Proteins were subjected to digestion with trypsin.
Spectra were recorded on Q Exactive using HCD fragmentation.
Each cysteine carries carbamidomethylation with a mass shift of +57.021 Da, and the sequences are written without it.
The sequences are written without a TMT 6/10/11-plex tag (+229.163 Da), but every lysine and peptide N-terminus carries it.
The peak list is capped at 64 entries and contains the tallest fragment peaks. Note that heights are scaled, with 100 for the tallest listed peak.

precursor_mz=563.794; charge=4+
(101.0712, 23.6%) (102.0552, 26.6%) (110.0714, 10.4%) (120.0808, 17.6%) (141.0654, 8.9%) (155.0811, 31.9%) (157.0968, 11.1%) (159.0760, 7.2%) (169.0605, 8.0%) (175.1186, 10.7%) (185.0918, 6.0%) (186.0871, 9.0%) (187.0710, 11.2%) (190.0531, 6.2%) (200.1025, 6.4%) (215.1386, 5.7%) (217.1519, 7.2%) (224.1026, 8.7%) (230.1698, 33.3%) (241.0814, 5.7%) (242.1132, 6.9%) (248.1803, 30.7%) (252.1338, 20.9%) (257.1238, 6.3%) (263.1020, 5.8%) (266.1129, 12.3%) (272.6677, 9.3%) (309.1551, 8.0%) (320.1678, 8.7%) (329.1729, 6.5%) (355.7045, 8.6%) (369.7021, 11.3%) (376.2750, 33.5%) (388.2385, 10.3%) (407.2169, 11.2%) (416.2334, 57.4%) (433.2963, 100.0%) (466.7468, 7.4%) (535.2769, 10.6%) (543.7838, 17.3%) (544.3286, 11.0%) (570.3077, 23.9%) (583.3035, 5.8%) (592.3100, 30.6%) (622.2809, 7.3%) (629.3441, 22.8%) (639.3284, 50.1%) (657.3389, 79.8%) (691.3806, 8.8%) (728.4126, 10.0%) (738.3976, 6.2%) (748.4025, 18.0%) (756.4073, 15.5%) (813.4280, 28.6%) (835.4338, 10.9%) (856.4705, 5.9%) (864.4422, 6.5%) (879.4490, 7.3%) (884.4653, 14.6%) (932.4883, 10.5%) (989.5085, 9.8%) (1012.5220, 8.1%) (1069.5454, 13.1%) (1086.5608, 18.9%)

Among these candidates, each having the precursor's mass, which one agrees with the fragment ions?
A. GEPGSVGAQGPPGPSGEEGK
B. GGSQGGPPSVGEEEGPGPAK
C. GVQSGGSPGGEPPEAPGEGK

Candidate A: GEPGSVGAQGPPGPSGEEGK.

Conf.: 0.99
Interpreted peaks:
| m/z | ion |
|---|---|
| 101.07 | imm Q |
| 102.06 | imm E |
| 155.08 | int. PG |
| 157.10 | int. VG |
| 159.08 | int. GE-CO |
| 169.06 | int. GE-H2O |
| 185.09 | int. PS |
| 186.09 | int. QG |
| 187.07 | int. GE |
| 200.10 | int. AQ |
| 217.15 | y2++ |
| 224.10 | int. PGS-H2O |
| 230.17 | cleaved tag |
| 242.11 | int. PGS |
| 252.13 | int. GPP |
| 257.12 | int. GAQ |
| 272.67 | y3-H2O++ |
| 309.16 | int. GPPG |
| 376.28 | y1+ |
| 388.24 | a2+ |
| 416.23 | b2+ |
| 433.30 | y2+ |
| 466.75 | y7++ |
| 543.78 | y9++ |
| 544.33 | y3-H2O+ |
| 570.31 | b4+ |
| 583.30 | y10-H2O++ |
| 592.31 | y10++ |
| 629.34 | a5+ |
| 639.33 | b5-H2O+ |
| 657.34 | b5+ |
| 691.38 | y4+ |
| 728.41 | a6+ |
| 738.40 | b6-H2O+ |
| 748.40 | y5+ |
| 756.41 | b6+ |
| 813.43 | b7+ |
| 835.43 | y6+ |
| 856.47 | a8+ |
| 884.47 | b8+ |
| 932.49 | y7+ |
| 989.51 | y8+ |
| 1012.52 | b9+ |
| 1069.55 | b10+ |
| 1086.56 | y9+ |